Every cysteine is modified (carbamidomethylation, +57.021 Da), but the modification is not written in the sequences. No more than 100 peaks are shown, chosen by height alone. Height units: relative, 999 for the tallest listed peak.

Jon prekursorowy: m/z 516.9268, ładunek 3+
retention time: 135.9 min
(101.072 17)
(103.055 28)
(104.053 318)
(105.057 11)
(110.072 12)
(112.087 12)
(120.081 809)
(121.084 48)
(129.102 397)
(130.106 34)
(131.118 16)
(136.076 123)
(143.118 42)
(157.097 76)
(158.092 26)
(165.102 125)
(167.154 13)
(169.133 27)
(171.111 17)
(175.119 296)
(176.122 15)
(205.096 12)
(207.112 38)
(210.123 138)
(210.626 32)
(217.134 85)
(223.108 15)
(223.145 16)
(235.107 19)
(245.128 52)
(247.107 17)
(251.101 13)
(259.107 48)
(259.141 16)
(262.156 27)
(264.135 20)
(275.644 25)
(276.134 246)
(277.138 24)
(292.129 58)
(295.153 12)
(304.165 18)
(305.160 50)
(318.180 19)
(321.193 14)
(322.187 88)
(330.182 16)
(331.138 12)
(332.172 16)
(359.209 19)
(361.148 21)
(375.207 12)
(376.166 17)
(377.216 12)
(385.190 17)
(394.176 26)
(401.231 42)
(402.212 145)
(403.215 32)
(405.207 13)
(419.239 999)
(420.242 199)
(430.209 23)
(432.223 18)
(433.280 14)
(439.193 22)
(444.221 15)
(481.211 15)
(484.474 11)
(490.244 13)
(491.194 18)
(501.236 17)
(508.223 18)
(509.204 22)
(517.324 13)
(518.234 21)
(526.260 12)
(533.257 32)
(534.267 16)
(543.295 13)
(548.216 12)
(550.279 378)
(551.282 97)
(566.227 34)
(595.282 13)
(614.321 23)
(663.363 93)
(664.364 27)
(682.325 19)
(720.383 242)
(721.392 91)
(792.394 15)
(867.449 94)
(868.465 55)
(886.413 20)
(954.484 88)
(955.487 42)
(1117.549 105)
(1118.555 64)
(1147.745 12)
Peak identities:
175.119  y1 +R
322.187  y2 +F
419.239  y3 +P
210.123  y3^2
550.279  y4 +M
275.644  y4^2
663.363  y5 +L
720.383  y6 +G
867.449  y7 +F
954.484  y8 +S
1117.549  y9 +Y
157.097  b2 +GV
304.165  b3 +F
432.223  b4 +Q
595.282  b5 +Y
682.325  b6 +S
886.413  b8 +FG
158.092  y1-NH3
305.160  y2-NH3
401.231  y3-H2O
402.212  y3-NH3
533.257  y4-NH3
129.102  a2
143.118  int(GL-CO)
171.111  int(GL)
205.096  int(FG)
207.112  int(SF-CO)
217.134  int(PF-CO)
223.108  int(YS-CO)
235.107  int(SF)
245.128  int(PF)
251.101  int(YS)
264.135  int(QY-CO)
276.134  int(FQ)
292.129  int(QY)
318.180  int(FGL)
376.166  int(MPF)
101.072  Q immonium
104.053  M immonium
112.087  R-NH3 immonium
120.081  F immonium
136.076  Y immonium
105.057  M immonium 13C
121.084  F immonium 13C
130.106  a2 13C
176.122  y1 13C
210.626  y3^2 13C
277.138  int(FQ) 13C
403.215  y3-NH3 13C
420.242  y3 13C
551.282  y4 13C
664.364  y5 13C
721.392  y6 13C
955.487  y8 13C
1118.555  y9 13C
Best candidate: GVFQYSFGLMPFR (confidence 99%)
Modified residues: none | Elemental formula: C75H105N17O17S | Calculated mass: 1547.7595 Da | Matched intensity: 86% | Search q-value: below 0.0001 | Species: Mus musculus | Observed mass: 1547.759 Da | Order not fixed by the main ion series: G1-V2

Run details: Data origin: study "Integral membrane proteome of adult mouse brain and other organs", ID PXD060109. Sample source (organism): Mus musculus. Conditions of this sample: genotype: wild type; material: intestine; extract: integral membrane fraction (carbonate-extracted); time: adult. The protease here was trypsin.